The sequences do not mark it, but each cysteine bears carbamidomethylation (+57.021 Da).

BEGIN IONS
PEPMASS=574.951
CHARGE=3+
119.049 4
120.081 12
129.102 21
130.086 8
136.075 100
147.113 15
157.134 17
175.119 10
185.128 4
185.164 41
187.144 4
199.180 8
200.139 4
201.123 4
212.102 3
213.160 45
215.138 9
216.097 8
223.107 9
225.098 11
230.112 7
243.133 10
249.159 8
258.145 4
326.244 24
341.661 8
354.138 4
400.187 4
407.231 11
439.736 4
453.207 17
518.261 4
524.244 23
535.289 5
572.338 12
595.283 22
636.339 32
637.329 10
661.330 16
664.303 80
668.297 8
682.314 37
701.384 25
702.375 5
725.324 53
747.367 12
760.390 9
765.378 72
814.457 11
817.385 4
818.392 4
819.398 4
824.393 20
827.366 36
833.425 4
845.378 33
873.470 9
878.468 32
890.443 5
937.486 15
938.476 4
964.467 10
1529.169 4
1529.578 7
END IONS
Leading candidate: HSEVAASYIETQM(+15.99)IK, almost certain, 99%
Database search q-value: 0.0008
Precursor neutral mass: 1721.831 Da
Stretches of unproven order: H1-S2, M13-I14
Peaks accounted for: {"y1 +K": 147.113, "y3 +M(+15.99)I": 407.231, "y4 +Q": 535.289, "y5 +T": 636.339, "y6 +E": 765.378, "y7 +I": 878.468, "y7++": 439.736, "b2 +HS": 225.098, "b3 +E": 354.138, "b4 +V": 453.207, "b5 +A": 524.244, "b6 +A": 595.283, "b7 +S": 682.314, "b7++": 341.661, "b8 +Y": 845.378, "y1-H2O": 129.102, "y1-NH3": 130.086, "y4-NH3": 518.261, "y5-CH4SO": 572.338, "y6-CH4SO": 701.384, "y6-H2O": 747.367, "b7-H2O": 664.303, "b8-H2O": 827.366, "a8": 817.385, "internal TQ-H2O": 212.102, "internal IE-CO": 215.138, "internal TQ": 230.112, "internal IE": 243.133, "Imm-Y": 136.075}

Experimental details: Biological source: Arabidopsis thaliana. Roots labeled with 150 µM biotin for 1 h; streptavidin bead enrichment of biotinylated proteins, SDS-PAGE in-gel trypsin digest, C18 StageTip cleanup; nanoLC-MS/MS on Q Exactive HF, DDA top10 HCD. Experimental condition: strain: Col-0; material: root; treatment: biotin 150 µM, 1 h; extract: streptavidin pull-down of biotinylated proteins. Proteolytic enzyme: trypsin. These spectra were measured on Q Exactive HF. Where isotope peaks gave a fragment's charge, it was converted to its singly charged m/z.